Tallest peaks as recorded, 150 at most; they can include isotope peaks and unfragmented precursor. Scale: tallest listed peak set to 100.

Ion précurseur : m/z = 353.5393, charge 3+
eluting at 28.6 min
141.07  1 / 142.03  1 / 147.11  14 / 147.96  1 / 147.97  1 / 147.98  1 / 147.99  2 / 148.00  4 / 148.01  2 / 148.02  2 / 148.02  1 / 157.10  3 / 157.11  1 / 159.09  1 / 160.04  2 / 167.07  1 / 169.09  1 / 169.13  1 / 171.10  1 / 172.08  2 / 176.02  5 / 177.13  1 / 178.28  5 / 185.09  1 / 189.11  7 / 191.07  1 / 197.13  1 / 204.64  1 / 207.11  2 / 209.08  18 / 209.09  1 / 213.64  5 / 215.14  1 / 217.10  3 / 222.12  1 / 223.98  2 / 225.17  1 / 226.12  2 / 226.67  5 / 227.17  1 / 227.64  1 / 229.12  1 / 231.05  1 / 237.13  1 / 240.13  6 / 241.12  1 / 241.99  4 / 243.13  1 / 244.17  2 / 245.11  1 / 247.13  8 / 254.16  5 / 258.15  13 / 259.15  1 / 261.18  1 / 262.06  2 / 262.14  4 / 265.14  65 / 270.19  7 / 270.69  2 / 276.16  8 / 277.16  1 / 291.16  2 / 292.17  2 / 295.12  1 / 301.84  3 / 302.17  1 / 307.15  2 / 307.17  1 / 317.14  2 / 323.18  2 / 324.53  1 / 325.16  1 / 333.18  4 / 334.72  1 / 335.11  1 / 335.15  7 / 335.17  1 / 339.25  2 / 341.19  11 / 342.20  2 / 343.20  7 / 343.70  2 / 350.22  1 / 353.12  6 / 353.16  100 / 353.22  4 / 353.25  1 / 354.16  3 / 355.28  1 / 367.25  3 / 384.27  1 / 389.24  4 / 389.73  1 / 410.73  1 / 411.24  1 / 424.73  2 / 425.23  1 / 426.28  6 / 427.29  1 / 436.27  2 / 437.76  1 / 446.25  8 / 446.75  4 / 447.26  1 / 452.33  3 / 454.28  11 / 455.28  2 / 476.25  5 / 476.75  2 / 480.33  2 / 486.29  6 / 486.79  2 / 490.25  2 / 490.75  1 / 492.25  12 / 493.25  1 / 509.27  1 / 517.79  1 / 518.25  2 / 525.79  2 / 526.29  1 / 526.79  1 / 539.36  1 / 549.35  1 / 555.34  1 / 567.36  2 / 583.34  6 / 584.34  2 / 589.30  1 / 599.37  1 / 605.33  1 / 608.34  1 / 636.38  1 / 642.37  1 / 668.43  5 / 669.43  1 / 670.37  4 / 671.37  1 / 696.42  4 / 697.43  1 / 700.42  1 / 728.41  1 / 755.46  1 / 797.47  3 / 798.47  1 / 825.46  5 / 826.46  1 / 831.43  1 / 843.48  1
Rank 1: SPRLLCIEK (confident)
Elemental formula: C46H83N13O13S; Precursor mass error: +0.6 ppm; Cleavages seen: 8 of 8; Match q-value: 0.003; Protein's organism: Homo sapiens; Measured neutral mass: 1057.596 Da; Order not shown by the fragments: none
Peak labels:
* 147.11 = y1
* 157.10 = a2
* 171.10 = b3^2+
* 185.09 = b2
* 227.64 = b4^2+
* 258.15 = y2-18
* 259.15 = y2-18 isotope
* 276.16 = y2
* 277.16 = y2 isotope
* 323.18 = b3-18
* 324.53 = y8^3+
* 341.19 = b3
* 342.20 = b3 isotope
* 367.25 = int(PRL)
* 389.24 = y3
* 426.28 = a4
* 427.29 = a4 isotope
* 436.27 = b4-18
* 437.76 = y7^2+
* 454.28 = b4
* 455.28 = b4 isotope
* 480.33 = int(PRLL)
* 486.29 = y8^2+
* 486.79 = y8^2+ isotope
* 492.25 = y4
* 493.25 = y4 isotope
* 549.35 = b5-18
* 567.36 = b5
* 583.34 = int(PRLLC)
* 584.34 = int(PRLLC) isotope
* 605.33 = y5
* 670.37 = b6
* 671.37 = b6 isotope
* 696.42 = int(PRLLCI)
* 697.43 = int(PRLLCI) isotope

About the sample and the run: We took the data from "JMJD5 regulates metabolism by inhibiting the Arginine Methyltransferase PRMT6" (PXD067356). The study's record names Homo sapiens and Mus musculus. Recorded for this sample: genotype: JMJD5 wild type. The digest was prepared with trypsin. Instrument: Orbitrap Fusion Lumos (fragmentation by HCD).